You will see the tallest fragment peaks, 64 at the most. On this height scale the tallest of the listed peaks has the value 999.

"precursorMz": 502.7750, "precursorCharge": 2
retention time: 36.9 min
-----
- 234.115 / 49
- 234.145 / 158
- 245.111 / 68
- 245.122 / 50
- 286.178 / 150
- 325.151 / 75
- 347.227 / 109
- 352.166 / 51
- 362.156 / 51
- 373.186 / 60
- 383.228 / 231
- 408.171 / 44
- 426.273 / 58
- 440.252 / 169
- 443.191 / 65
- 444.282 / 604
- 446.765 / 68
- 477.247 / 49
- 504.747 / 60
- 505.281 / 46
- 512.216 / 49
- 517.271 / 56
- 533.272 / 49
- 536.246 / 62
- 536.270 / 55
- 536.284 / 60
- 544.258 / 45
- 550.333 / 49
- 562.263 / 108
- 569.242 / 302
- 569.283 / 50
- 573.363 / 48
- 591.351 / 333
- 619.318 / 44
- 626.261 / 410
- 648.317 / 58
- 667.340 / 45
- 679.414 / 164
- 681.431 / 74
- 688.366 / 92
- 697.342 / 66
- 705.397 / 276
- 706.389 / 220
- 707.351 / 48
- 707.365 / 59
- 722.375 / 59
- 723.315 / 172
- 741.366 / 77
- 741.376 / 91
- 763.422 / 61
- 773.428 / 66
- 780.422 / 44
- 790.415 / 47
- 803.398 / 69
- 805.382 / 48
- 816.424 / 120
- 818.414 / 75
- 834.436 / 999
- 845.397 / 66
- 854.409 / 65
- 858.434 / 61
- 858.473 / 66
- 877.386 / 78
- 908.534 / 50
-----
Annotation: 234.145: y2 +SK; 347.227: y3 +I; 444.282: y4 +P; 591.351: y5 +F; 705.397: y6 +N; 834.436: y7 +E; 858.434: b8; 426.273: y4-H2O; 688.366: y6-NH3; 816.424: y7-H2O
Interpretation: GIENFPISK
Reliability: 0.99
Alternative assignments: n/a
Modified residues: none | Chemical formula: C46H73N11O14 | Theoretical neutral mass: 1003.5338 Da | Precursor error: +1.6 ppm | Share of listed intensity explained: 38% | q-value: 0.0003 | Precursor neutral mass: 1003.535 Da | Residues whose order the peaks leave open: G1-I2

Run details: Origin (species): Phocaeicola dorei CL02T00C15. Conditions of this sample: strain: CL02T00C15; medium: SAB+ broth. The enzyme used for digestion was trypsin. Spectra from timsTOF Pro.